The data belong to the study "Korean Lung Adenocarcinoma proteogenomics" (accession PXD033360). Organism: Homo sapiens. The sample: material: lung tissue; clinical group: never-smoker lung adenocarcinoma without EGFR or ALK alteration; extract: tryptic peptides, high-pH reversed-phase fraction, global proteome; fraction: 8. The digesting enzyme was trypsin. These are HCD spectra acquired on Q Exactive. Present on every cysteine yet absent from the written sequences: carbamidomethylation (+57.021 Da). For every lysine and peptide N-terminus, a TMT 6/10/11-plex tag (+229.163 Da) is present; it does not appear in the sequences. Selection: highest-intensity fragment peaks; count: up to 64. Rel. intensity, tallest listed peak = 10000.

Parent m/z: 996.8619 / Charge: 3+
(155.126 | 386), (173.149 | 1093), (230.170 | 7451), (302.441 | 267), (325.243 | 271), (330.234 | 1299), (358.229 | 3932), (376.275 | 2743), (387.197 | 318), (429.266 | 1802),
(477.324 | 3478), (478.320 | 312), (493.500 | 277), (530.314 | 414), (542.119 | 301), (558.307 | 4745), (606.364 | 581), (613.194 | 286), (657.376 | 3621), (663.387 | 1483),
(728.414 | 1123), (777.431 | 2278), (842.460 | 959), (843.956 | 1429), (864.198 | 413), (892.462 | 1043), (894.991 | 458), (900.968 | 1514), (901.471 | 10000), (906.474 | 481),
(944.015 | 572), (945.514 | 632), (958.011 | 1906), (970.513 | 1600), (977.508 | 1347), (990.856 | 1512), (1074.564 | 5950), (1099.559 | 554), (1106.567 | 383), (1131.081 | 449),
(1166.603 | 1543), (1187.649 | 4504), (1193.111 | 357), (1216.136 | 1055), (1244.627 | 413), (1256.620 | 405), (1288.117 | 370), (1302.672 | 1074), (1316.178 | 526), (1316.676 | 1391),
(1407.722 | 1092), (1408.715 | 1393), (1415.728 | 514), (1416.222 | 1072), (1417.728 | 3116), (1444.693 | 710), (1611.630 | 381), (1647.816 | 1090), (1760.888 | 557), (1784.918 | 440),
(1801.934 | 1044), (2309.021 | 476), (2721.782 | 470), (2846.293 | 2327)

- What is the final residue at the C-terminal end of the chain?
  It is lysine (K).

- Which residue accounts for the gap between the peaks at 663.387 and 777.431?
  The gap equals 114.044 and corresponds to asparagine (N), which has a residue mass of 114.043.

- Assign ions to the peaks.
  y_1 +K = 376.275, y_2 +T = 477.324, y_3 +E = 606.364, y_4 +G = 663.387, y_5 +N = 777.431, y_6 +E = 906.474, y_7 +A = 977.508, y_8 +P = 1074.564, y_9 +L = 1187.649, y_10 +D = 1302.672, y_12++ +KE = 894.991, y_13++ +T = 945.514, y_16++ +NQE = 1131.081, y_17++ +A = 1166.603, y_18++ +V = 1216.136, y_20++ +AE = 1316.178, b_1 +Q = 358.229, b_2 +A = 429.266, b_3 +E = 558.307, b_4 +V = 657.376, b_5 +A = 728.414, b_6 +N = 842.460, b_7 +Q = 970.513, b_8 +E = 1099.559, b_11++ +TKE = 843.956, b_12 +D = 1801.934, b_12++ = 901.471, b_13++ +L = 958.011, b_16++ +PAE = 1106.567, b_19++ +NGE = 1256.620, b_12-NH3 = 1784.918, b_12-H2O++ = 892.462, a_1 = 330.234, a_3 = 530.314, parent-H2O+++ = 990.856, whole tag = 230.170, y_20++ isotope = 1316.676

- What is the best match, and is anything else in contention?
  QAEVANQETKEDLPAENGETK
Estimated confidence: firm, 99%

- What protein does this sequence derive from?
  Non-histone chromosomal protein HMG-14 (HMGN1, P05114), residues 62 to 82.

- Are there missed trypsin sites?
  Yes; the enzyme missed 1, after K10.

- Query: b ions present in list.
  b1, b2, b3, b4, b5, b6, b7, b8, b11, b12, b13, b16 and b19.

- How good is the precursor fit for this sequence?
  The deviation from the calculated m/z of 996.8625 is -0.6 ppm.